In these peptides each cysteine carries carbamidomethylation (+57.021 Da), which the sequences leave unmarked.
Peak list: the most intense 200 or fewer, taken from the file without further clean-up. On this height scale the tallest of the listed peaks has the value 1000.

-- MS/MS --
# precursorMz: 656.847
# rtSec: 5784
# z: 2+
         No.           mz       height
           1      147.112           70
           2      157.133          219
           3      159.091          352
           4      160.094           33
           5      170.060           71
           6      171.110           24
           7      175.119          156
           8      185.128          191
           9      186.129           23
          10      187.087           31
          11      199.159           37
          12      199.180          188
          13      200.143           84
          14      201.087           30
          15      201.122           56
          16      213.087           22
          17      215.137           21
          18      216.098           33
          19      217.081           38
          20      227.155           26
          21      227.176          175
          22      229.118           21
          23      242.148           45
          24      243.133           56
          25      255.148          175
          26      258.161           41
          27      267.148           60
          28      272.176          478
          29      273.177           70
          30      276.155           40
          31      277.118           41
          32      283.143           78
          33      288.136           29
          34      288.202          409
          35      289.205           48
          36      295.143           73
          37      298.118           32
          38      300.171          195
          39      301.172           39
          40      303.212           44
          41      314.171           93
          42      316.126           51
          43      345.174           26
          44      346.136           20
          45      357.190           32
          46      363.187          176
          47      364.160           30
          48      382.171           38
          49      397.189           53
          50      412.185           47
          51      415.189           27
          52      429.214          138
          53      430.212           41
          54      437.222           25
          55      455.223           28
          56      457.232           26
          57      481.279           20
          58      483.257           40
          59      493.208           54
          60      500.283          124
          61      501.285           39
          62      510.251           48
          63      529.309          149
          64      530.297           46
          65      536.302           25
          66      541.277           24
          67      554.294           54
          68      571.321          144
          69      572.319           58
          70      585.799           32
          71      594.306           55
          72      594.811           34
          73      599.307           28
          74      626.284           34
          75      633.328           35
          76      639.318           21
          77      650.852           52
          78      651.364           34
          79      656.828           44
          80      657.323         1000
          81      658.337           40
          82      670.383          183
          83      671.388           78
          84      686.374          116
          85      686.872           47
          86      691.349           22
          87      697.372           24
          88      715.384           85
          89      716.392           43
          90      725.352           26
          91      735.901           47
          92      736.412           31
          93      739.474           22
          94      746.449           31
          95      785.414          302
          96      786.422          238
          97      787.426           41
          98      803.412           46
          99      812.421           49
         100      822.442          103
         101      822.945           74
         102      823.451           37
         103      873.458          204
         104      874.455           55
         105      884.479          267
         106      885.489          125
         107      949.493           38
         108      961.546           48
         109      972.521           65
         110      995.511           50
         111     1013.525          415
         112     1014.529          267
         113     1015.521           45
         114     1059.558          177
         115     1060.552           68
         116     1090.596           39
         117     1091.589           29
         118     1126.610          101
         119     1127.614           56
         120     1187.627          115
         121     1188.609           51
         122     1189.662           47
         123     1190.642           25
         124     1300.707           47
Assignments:
272.176,a2
1013.525,y9
288.202,y2
159.091,imm W
785.414,y7
884.479,y8
1014.529,y9 13C
300.171,b2
670.383,y6
175.119,y1
571.321,y5
429.214,b3
885.489,y8 13C
500.283,y4
1126.610,y10
671.388,y6 13C
273.177,a2 13C
572.319,y5 13C
201.122,internal-EV-CO
1127.614,y10 13C
243.133,internal-LE
554.294,y5-NH3
995.511,y9-H2O
289.205,y2 13C
483.257,y4-NH3
301.172,b2 13C
501.285,y4 13C
160.094,imm W 13C
457.232,internal-LEVD
213.087,internal-PD
229.118,internal-EV
215.137,internal-LE-CO
Peptide call: WLEVDVAPDIR
Certainty: very strong, 99%
Chemical formula: C60H93N15O18
Calculated monoisotopic mass: 1311.6823 Da
Share of listed intensity explained: 41%
Bond coverage: 9 of 10
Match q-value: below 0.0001
Order not shown by the fragments: P8-D9
Another precursor seems to contribute: LAEWVAIQSVSAWPEKR (3+, m/z 657.35): b2 185.128, y2 303.212, b3 314.171, y4 529.309, y5 715.384, y6 786.422, y7 873.458, y8 972.521, y9 1059.558, y11 1300.707

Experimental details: Sample organism: Cricetulus griseus. Sample conditions: strain: CHO-K1 (monoclonal antibody producing); material: cells; medium: SFM-II; treatment: 37 °C (no shift). Peptides were produced with trypsin as the protease. Acquisition: HCD on Orbitrap Eclipse.